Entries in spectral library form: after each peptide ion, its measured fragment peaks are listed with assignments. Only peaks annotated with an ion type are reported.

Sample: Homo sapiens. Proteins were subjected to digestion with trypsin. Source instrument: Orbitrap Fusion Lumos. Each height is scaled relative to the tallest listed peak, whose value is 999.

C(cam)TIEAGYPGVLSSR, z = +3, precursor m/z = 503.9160
133.042[195] <a1>
136.075[331] <imm Y>
155.081[73] <int PG>
175.118[92] <y1>
187.144[139] <int TI-CO>
197.128[64] <int TI-H2O>
215.139[118] <int TI>
234.090[359] <a2>
243.134[268] <int IE>
244.075[717] <b2-H2O>
254.150[73] <int PGV>
262.085[857] <b2>
344.181[106] <int TIE>
347.174[162] <a3>
349.183[95] <y3>
357.159[999] <b3-H2O>
358.209[324] <y7++>
375.170[608] <b3>
462.267[222] <y4>
486.202[133] <b4-H2O>
561.336[69] <y5>
618.357[307] <y6>
715.409[314] <y7>
Chance of being right: 99%